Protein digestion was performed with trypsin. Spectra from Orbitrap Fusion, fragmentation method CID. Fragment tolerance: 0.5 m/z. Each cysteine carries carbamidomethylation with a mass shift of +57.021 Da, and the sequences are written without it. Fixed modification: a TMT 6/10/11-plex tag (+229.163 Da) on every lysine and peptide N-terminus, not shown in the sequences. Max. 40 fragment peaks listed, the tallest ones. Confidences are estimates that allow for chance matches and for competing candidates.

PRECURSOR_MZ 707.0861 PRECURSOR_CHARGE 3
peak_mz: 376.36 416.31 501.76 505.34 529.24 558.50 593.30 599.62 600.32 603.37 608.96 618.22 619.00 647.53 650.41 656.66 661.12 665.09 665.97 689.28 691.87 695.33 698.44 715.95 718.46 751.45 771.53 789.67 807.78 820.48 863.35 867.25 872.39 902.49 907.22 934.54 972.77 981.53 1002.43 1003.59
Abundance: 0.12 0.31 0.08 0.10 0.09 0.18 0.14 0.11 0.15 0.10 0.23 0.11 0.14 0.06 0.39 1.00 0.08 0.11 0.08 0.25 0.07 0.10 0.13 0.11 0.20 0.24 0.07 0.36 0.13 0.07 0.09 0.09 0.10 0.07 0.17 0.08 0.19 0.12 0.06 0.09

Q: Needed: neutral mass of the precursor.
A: Applying (m/z − 1.00728) × 3 yields 2118.236 Da.

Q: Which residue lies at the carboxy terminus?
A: Lysine (K).

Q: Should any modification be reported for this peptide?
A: Modifications to report: none.

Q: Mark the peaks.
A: 376.36 [y1], 416.31 [b3(2+)], 505.34 [y2], 529.24 [b5(2+)], 593.30 [b6(2+)], 600.32 [y3-H2O], 618.22 [y3], 650.41 [b7(2+)], 689.28 [y4], 698.44 [b2-H2O], 715.95 [b8(2+)], 751.45 [b9(2+)], 807.78 [b10(2+)], 820.48 [y5], 872.39 [b11(2+)], 934.54 [y6]

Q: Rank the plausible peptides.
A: KEDLLQNMALEK (99%)

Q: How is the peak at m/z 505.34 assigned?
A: Ion: y2. m/z: 505.34. Corresponds to the last 2 residues (EK), charge 1+.

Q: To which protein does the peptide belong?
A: Uncharacterized protein (PAPYR_1356, A0ABQ8UTL2), residues 410 to 421.

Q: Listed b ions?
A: b3, b5, b6, b7, b8, b9, b10 and b11.